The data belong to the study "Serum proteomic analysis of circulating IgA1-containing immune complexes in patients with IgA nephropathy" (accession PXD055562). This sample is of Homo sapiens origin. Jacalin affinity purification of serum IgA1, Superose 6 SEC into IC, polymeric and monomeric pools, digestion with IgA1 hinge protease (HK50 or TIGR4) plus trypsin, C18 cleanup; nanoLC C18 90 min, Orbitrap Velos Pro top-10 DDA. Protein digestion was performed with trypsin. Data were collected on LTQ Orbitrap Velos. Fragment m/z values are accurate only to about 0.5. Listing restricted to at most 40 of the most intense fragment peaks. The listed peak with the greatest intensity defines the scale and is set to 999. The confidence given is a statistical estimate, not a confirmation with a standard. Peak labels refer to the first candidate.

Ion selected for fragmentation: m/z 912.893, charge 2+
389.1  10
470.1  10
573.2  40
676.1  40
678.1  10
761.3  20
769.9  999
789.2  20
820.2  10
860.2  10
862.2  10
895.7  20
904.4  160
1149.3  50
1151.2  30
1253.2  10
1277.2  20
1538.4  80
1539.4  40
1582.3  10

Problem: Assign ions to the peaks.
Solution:
470.1,y4
573.2,y5 +C
789.2,y7 +LC
860.2,y8 +A
1277.2,y12

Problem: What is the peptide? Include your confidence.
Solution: WTPYQGCEALCCPEPK, probability 99%

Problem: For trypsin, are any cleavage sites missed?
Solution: Zero.

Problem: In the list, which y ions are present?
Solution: y4, y5, y7, y8 and y12.

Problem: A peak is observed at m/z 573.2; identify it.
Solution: The signal at m/z 573.2 is annotated y5: the last 5 residues (CPEPK), charge 1+.